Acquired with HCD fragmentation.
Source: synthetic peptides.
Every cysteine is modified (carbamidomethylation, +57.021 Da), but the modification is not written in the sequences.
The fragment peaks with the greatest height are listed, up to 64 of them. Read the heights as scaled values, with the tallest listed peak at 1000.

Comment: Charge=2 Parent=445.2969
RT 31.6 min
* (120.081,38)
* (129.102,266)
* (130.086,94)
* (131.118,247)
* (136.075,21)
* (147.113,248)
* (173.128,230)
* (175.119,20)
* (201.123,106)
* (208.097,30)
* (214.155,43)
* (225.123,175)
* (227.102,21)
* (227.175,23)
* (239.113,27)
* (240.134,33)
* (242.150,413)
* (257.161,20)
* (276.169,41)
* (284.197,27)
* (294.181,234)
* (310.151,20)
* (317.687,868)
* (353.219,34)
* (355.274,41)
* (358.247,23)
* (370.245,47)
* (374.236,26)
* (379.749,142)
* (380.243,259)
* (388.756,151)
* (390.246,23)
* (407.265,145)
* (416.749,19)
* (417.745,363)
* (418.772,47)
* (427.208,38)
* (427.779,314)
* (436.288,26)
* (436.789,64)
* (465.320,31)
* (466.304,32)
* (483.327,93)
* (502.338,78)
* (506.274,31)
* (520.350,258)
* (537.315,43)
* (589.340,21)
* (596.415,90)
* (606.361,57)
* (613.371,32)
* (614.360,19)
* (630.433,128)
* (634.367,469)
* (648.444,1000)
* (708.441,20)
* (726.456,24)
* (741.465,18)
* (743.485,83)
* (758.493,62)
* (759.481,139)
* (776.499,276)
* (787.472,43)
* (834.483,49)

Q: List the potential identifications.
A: LQKLLFK
Match confidence: secure, 99%
Other possibilities: n/a

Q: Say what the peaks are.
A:
m/z 120.081: immonium F
m/z 129.102: y_1-H2O
m/z 130.086: y_1-NH3
m/z 147.113: y_1
m/z 214.155: a_2
m/z 225.123: b_2-NH3
m/z 227.175: int(LL)
m/z 242.150: b_2
m/z 257.161: int(QK)
m/z 276.169: y_2-H2O
m/z 294.181: y_2
m/z 353.219: b_3-NH3
m/z 370.245: b_3
m/z 380.243: y_6-NH3++
m/z 388.756: y_6++
m/z 407.265: y_3
m/z 436.288: p-H2O++
m/z 436.789: p-NH3++
m/z 465.320: b_4-H2O
m/z 466.304: b_4-NH3
m/z 483.327: b_4
m/z 502.338: y_4-H2O
m/z 520.350: y_4
m/z 596.415: b_5
m/z 648.444: y_5
m/z 726.456: b_6-NH3
m/z 743.485: b_6
m/z 759.481: y_6-NH3
m/z 776.499: y_6

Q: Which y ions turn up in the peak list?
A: y1, y2, y3, y4, y5 and y6.

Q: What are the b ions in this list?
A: b2, b3, b4, b5 and b6.

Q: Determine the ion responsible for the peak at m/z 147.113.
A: m/z 147.113 corresponds to y_1, i.e. the last residue (K), charge 1+.